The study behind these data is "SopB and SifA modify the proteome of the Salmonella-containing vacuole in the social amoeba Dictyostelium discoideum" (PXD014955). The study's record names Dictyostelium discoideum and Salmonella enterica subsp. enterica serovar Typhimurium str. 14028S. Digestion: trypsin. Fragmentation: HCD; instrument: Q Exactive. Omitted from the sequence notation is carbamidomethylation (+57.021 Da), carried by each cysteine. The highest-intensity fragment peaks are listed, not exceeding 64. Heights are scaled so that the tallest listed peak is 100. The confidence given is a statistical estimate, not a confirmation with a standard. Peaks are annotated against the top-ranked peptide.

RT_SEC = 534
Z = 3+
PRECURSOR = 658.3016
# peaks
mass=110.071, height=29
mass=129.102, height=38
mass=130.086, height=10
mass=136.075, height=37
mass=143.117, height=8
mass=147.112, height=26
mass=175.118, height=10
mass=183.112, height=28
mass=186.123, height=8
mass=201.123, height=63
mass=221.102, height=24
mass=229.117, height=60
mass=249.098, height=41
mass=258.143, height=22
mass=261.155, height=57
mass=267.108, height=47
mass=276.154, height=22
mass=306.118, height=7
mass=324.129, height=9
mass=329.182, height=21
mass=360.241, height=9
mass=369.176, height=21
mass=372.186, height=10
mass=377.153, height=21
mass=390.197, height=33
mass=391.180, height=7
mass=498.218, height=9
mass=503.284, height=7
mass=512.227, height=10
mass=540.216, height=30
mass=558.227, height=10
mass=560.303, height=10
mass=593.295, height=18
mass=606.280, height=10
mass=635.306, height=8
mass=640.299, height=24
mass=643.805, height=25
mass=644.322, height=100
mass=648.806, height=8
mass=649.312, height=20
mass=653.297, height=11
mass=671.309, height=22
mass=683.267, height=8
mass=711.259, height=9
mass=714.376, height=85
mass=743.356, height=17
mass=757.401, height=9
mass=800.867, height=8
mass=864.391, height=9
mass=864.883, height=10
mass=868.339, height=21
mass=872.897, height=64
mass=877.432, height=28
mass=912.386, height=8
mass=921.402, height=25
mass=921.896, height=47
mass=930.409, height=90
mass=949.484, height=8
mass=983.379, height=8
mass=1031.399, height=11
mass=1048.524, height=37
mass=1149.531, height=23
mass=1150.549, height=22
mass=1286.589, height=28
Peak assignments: 110.071 = Imm-H, 129.102 = y1-H2O, 130.086 = y1-NH3, 136.075 = Imm-Y, 147.112 = y1, 186.123 = y2-H2O, 201.123 = a2, 229.117 = b2, 258.143 = a3, 261.155 = y3, 329.182 = y7^2, 372.186 = y4-H2O, 390.197 = y4, 503.284 = y5, 540.216 = b11-NH3^2, 560.303 = y6, 643.805 = y13^2, 714.376 = y8, 743.356 = y15^2, 800.867 = y16^2, 864.391 = y18-NH3^2, 872.897 = y18^2, 877.432 = y9, 921.402 = y19-H2O^2, 921.896 = y19-NH3^2, 930.409 = y19^2
Potential peptides:
1. IDGSDAQHSNAYGPGLEGGK	0.99
Modified residues: none | Formula: C82H125N25O32 | Precursor error: -4.7 ppm | Share of listed intensity explained: 55% | Bond coverage: 13 of 19 | Source protein: Gelation factor (abpC, P13466) | Organism: Dictyostelium discoideum | Observed mass: 1971.883 Da